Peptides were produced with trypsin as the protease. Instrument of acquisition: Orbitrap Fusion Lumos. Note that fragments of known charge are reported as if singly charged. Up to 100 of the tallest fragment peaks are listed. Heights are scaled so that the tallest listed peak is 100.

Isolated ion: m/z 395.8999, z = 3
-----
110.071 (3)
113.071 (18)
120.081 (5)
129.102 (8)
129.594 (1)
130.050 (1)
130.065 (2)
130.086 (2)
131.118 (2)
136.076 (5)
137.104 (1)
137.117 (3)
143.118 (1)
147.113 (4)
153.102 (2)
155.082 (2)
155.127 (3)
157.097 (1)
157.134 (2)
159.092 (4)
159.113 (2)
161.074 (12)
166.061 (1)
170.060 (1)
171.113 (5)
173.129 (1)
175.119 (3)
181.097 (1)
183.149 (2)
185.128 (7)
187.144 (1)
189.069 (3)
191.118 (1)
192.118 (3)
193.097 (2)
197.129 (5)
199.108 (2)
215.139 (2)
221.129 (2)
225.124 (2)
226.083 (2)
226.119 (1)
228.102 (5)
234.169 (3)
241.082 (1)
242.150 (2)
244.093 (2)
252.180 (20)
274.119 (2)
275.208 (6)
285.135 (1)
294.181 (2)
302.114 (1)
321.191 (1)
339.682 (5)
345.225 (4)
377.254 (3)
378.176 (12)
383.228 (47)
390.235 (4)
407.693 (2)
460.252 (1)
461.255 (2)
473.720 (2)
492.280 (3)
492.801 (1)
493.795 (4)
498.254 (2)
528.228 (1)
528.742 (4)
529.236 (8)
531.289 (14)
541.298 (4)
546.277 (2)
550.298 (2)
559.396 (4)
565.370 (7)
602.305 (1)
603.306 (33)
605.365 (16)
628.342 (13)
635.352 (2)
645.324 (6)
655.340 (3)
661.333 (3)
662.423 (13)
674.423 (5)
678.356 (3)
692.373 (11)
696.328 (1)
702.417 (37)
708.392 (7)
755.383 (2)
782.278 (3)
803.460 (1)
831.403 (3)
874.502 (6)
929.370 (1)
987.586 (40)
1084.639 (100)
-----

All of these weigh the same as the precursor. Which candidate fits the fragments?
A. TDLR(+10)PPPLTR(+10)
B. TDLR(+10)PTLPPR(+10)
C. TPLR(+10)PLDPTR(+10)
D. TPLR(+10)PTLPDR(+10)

Final answer: C, TPLR(+10)PLDPTR(+10). Matched ions (b and y): 2 for A, 2 for B, 10 for C and 6 for D.

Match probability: 98%
Marked peaks:
- 1084.639: y9
- 383.228: y3
- 987.586: y8
- 702.417: int PLR(+10)PLD
- 185.128: y1
- 708.392: y6
- 874.502: y7
- 171.113: a2
- 192.118: y3²⁺
- 492.280: b9-H2O²⁺
- 377.254: int PLR(+10)
- 199.108: b2
- 498.254: y4
- 294.181: b3-H2O
- 181.097: b2-H2O
- 803.460: b7